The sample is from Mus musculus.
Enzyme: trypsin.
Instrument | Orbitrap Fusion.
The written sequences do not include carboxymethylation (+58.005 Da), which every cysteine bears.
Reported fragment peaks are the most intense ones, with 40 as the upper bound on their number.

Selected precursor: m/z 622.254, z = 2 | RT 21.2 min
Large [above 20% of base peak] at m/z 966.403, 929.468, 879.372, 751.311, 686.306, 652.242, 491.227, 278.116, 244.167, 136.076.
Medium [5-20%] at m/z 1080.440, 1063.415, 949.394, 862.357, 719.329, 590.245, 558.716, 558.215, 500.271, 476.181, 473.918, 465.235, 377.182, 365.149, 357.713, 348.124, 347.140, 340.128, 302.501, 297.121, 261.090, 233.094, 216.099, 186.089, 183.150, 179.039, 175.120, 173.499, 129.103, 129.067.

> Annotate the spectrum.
{"175.120": "y1 +R", "377.182": "y3 +SD", "491.227": "y5 +GG", "652.242": "y6 +C", "751.311": "y7 +V", "879.372": "y8 +Q", "966.403": "y9 +S", "1080.440": "y10 +N", "278.116": "b2 +YN", "365.149": "b3 +S", "1063.415": "y10-NH3", "261.090": "b2-NH3", "347.140": "b3-H2O", "348.124": "b3-NH3", "476.181": "b4-NH3", "216.099": "internal SQ", "136.076": "immonium Y"}

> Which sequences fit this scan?
1. YNSQVCGGSDR (very high, 99%)

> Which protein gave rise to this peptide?
Integrin beta-2 (Itgb2, P11835), residues 545 to 555.